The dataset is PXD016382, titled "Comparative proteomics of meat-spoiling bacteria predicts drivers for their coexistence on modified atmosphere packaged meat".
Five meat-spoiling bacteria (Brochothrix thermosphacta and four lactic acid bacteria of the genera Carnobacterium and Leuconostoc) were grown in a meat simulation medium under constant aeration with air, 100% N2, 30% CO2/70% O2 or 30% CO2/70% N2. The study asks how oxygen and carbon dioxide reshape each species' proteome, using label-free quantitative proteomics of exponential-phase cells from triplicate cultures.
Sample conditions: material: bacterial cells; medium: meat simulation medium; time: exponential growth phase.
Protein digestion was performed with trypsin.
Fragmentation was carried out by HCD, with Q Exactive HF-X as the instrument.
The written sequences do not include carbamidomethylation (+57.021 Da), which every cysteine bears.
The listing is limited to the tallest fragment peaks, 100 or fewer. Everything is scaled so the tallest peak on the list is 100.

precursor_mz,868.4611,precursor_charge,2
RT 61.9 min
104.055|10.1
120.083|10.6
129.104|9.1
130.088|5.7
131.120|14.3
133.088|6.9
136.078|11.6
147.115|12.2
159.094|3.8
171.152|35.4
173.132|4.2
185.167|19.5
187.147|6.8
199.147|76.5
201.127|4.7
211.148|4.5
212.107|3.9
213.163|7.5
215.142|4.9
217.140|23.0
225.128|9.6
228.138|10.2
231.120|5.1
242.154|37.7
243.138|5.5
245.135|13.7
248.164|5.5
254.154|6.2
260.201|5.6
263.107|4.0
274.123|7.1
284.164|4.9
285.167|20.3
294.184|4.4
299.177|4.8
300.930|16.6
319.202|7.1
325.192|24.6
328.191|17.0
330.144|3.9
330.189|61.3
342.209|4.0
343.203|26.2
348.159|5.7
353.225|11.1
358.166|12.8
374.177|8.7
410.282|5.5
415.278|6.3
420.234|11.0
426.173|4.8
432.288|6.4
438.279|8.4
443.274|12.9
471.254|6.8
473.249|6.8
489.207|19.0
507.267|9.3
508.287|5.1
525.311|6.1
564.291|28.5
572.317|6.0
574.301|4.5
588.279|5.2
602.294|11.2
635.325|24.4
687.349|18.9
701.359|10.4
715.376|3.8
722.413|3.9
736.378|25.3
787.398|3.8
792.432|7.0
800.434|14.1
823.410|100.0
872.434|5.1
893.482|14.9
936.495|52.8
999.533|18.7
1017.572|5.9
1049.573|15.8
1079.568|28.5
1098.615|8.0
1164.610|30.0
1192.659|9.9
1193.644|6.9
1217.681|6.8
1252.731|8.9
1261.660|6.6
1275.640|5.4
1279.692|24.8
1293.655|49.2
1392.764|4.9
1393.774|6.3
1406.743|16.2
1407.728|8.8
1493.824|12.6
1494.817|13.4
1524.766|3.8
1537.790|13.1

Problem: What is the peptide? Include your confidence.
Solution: VVMIEDLISTAGSCLK
ID confidence: secure, 99%
Other contenders: n/a

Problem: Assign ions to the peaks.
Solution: 104.055: imm(M); 129.104: y1-H2O+; 130.088: y1-NH3+; 147.115: y1+; 171.152: a2+; 173.132: int. IS-CO; 199.147: b2+; 201.127: int. IS; 215.142: int. IE-CO; 217.140: int. MI-CO; 225.128: int. IE-H2O; 231.120: int. VM; 243.138: int. IE; 245.135: int. MI; 260.201: y2+; 330.189: b3+; 342.209: int. DLI; 358.166: int. IED; 415.278: a4+; 420.234: y3+; 443.274: b4+; 471.254: int. IEDL; 473.249: int. VMIE; 489.207: int. MIED; 507.267: y4+; 564.291: y5+; 572.317: b5+; 574.301: y11-NH3++; 635.325: y6+; 687.349: b6+; 736.378: y7+; 800.434: b7+; 823.410: y8+; 936.495: y9+; 1049.573: y10+; 1164.610: y11+; 1275.640: y12-H2O+; 1293.655: y12+; 1406.743: y13+; 1537.790: y14+

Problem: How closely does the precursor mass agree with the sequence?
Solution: Calculated m/z 868.4521 implies an error of +10.4 ppm.

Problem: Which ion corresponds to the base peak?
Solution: The ion at m/z 823.410 is y8+, corresponding to the last 8 residues (STAGSCLK), charge 1+.

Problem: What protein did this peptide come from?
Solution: Orotate phosphoribosyltransferase (pyrE, A0A1D2LXV8, Brochothrix thermosphacta), residues 118 to 133.